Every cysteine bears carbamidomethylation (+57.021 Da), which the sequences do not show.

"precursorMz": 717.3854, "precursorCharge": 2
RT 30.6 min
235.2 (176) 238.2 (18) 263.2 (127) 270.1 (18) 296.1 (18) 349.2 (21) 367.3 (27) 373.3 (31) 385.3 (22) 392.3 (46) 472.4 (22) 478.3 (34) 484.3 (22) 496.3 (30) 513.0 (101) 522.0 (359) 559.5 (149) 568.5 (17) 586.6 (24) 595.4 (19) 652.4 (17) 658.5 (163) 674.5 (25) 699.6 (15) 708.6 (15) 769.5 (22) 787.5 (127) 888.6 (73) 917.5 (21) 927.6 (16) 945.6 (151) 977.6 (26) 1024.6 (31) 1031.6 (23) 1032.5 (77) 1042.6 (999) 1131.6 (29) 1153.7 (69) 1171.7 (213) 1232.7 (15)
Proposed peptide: YVEPGTEVSVVVR
Posterior probability: 99%
Not ruled out: none
Modified residues: none; Explained intensity: 86%; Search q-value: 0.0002; Order not fixed by the main ion series: Y1-V2, V11-R13
Interpreted peaks: 373.3 is y3, 472.4 is y4, 559.5 is y5, 658.5 is y6, 787.5 is y7, 888.6 is y8, 945.6 is y9, 1042.6 is y10, 522.0 is y10(2+), 1171.7 is y11, 586.6 is y11(2+), 263.2 is b2, 392.3 is b3, 769.5 is y7-H2O, 385.3 is y7-H2O(2+), 927.6 is y9-H2O, 1024.6 is y10-H2O, 513.0 is y10-H2O(2+), 1153.7 is y11-H2O, 235.2 is a2

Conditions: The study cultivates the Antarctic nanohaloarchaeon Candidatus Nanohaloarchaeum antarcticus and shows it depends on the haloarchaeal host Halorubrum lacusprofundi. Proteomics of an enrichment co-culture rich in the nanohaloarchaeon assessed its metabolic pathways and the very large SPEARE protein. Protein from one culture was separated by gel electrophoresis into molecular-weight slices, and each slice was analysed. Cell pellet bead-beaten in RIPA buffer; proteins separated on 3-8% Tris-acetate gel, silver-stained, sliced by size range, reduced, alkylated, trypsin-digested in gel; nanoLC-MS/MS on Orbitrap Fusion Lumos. Experimental condition: run type: fraction series; organism: Candidatus Nanohaloarchaeum antarcticus with Halorubrum lacusprofundi (enrichment co-culture); material: cells (whole cell protein extract); extract: SDS-PAGE gel slice, in-gel trypsin digest; fraction: gel slice 52-95 kDa. Protease used: trypsin. Note that the instrument was Orbitrap Fusion Lumos. Fragment tolerance: 0.5 m/z.